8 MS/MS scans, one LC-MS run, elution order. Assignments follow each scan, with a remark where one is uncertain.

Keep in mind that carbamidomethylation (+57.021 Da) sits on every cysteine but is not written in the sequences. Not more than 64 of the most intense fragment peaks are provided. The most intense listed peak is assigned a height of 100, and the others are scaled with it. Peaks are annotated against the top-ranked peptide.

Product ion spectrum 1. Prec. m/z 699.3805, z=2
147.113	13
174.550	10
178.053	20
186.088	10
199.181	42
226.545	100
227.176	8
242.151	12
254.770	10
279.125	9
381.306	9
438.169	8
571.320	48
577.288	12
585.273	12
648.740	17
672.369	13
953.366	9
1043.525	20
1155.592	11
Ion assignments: 147.113 y1, 199.181 a2, 227.176 b2, 571.320 y5, 577.288 y10-H2O(2+), 672.369 y6, 1043.525 y9
Sequences that fit:
* IIQGQWTPQAQK: fairly confident
Calculated mass: 1396.7463 Da
Precursor error: +0.1 ppm

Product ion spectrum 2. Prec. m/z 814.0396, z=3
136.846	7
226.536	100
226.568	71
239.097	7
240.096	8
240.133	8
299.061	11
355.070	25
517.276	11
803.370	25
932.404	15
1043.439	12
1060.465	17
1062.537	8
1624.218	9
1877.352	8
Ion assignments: 240.133 b2-H2O, 517.276 y5, 803.370 y8, 932.404 y9, 1043.439 y10-NH3, 1060.465 y10
Sequences that fit:
* EKTVFMLGSDGSQQEGNDAEAAR: tentative

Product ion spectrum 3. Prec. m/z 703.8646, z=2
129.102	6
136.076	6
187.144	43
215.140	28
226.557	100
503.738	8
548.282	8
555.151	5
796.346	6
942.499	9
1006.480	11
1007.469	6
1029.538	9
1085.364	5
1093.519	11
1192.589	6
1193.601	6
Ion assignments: 129.102 y1-H2O, 187.144 a2, 215.140 b2, 503.738 y9(2+), 796.346 y7, 1006.480 y9, 1093.519 y10, 1192.589 y11, 1193.601 y11 13C
Sequences that fit:
* TIVSPLNTESAM[+15.9949]K: fairly confident
Calculated mass: 1405.7123 Da
Precursor error: +1.7 ppm

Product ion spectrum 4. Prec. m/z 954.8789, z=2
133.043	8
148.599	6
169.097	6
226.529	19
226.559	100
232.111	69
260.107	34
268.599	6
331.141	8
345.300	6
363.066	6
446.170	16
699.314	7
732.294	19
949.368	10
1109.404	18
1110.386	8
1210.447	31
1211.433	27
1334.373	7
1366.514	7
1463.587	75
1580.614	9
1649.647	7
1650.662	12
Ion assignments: 133.043 a1, 232.111 a2, 260.107 b2, 331.141 b3, 446.170 b4, 699.314 b7, 732.294 y12(2+), 949.368 y7, 1109.404 y8, 1210.447 y9, 1463.587 y12, 1649.647 y14, 1650.662 y14 13C
Sequences that fit:
* CVADPGVTCGSCFYCR: fairly confident
Calculated mass: 1907.7423 Da
Precursor error: +0.5 ppm

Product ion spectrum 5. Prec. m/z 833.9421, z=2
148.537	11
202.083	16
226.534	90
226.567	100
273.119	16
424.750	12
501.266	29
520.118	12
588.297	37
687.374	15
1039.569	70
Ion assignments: 202.083 b2, 273.119 b3, 501.266 y5, 588.297 y6, 687.374 y7, 1039.569 y11
Sequences that fit:
* NSAANGLPAIAVSPAEGK: fairly confident
Calculated mass: 1665.8686 Da
Precursor error: +0.6 ppm

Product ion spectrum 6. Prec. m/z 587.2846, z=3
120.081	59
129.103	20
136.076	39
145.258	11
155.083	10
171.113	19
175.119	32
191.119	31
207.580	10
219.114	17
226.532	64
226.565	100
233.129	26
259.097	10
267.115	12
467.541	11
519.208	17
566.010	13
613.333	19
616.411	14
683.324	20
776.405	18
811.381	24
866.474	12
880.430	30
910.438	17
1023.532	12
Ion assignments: 120.081 imm(F), 136.076 imm(Y), 175.119 y1, 191.119 a2, 219.114 b2, 519.208 PYEE internal, 683.324 y5, 811.381 y6, 880.430 parent(2+), 910.438 y7, 1023.532 y8
Sequences that fit:
* AFPYEELVQENQHR: fairly confident
Calculated mass: 1758.8325 Da
Precursor error: -0.3 ppm

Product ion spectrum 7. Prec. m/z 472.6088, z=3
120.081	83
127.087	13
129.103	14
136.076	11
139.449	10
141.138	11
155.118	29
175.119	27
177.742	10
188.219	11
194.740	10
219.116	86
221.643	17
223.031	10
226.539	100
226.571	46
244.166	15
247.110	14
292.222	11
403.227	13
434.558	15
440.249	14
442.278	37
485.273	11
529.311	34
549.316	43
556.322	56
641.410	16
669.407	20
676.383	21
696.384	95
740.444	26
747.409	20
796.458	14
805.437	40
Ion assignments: 120.081 imm(F), 175.119 y1, 221.643 y4(2+), 442.278 y4, 529.311 y5, 556.322 b6, 641.410 a7, 669.407 b7, 676.383 y6, 740.444 b8, 747.409 y7
Sequences that fit:
* RGGTLALAFSPIGR: confident
Calculated mass: 1414.8045 Da
Precursor error: +0.1 ppm

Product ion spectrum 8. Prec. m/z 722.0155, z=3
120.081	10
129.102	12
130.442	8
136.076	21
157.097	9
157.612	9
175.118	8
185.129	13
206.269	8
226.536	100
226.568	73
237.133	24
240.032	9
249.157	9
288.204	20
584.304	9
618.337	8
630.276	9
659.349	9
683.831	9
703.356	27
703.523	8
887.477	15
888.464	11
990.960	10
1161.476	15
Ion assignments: 136.076 imm(Y), 175.118 y1, 237.133 b2, 288.204 y2, 630.276 b11-H2O(2+), 703.356 y5, 887.477 y7
Sequences that fit:
* VHTDKESTDYTALWNDLR: fairly confident
Calculated mass: 2163.0233 Da
Precursor error: +0.7 ppm

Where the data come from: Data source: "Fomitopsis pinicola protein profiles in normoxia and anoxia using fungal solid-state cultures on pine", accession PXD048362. Sample origin: Fomitopsis pinicola. The proteins underwent trypsin digestion. Measurements were performed with Orbitrap Exploris 480 as the instrument.